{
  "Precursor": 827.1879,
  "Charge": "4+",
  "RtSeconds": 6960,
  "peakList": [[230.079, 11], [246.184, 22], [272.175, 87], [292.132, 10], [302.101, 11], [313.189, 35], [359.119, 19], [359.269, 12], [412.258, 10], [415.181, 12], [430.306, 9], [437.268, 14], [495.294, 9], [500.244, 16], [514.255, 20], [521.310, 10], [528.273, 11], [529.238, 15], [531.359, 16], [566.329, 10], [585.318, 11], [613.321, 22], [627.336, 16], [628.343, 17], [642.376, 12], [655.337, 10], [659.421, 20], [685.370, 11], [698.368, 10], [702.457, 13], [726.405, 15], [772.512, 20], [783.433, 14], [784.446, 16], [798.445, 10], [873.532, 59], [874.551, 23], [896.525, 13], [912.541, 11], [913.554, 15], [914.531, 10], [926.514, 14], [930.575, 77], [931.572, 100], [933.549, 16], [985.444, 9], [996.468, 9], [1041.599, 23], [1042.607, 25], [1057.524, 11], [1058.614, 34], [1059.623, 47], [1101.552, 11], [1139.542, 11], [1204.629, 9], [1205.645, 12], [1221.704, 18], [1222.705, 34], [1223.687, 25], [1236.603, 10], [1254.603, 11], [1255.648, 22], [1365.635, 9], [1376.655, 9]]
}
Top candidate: no confident match

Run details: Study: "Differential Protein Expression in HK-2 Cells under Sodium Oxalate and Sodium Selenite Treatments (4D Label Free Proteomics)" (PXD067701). This sample is of Homo sapiens origin. Conditions of this sample: strain: HK-2; material: cells. The protease here was trypsin. Fragment spectra were generated by HCD and measured on Q Exactive.